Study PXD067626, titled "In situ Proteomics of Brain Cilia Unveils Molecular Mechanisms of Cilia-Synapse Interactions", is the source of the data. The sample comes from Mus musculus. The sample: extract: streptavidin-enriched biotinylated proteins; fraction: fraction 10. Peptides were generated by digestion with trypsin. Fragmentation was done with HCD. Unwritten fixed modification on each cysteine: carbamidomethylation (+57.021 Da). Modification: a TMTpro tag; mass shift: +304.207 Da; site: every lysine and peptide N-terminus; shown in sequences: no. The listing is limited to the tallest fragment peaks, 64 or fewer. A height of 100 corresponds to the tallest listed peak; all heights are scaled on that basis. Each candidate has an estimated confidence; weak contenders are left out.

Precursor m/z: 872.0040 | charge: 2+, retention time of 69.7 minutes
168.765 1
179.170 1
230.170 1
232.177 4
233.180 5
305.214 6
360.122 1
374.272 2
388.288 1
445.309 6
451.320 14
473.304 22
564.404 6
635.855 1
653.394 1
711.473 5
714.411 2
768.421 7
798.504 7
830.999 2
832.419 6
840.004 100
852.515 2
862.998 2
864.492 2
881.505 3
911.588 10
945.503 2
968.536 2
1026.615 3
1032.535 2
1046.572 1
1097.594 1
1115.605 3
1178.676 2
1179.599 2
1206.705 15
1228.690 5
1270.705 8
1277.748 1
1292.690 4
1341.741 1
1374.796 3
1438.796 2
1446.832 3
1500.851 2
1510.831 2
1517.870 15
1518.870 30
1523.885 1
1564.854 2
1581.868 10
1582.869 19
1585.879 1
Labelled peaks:
| m/z | ion |
|---|---|
| 451.320 | y(1) +K |
| 564.404 | y(2) +I |
| 711.473 | y(3) +F |
| 798.504 | y(4) +S |
| 911.588 | y(5) +L |
| 1026.615 | y(6) +D |
| 1270.705 | y(8) +PM(ox) |
| 635.855 | y(8)^2+ |
| 1341.741 | y(9) +A |
| 473.304 | b(2) +PA |
| 832.419 | b(5) +PM(ox)D |
| 945.503 | b(6) +L |
| 1032.535 | b(7) +S |
| 1179.599 | b(8) +F |
| 1292.690 | b(9) +I |
| 1206.705 | y(8)-CH4SO |
| 1277.748 | y(9)-CH4SO |
| 653.394 | b(4)-CH4SO |
| 768.421 | b(5)-CH4SO |
| 881.505 | b(6)-CH4SO |
| 968.536 | b(7)-CH4SO |
| 1115.605 | b(8)-CH4SO |
| 1228.690 | b(9)-CH4SO |
| 374.272 | a(1) |
| 445.309 | a(2) |
| 840.004 | precursor-CH4SO^2+ |
| 862.998 | precursor-H2O^2+ |
| 360.122 | internal PM(ox)D |
| 305.214 | cleaved tag |
Putative peptide: PAPM(ox)DLSFIK
Chance of being right: 80%
Competing matches: PAP(ox)MDLSFIK - 20%
Neutral mass: 1741.993 Da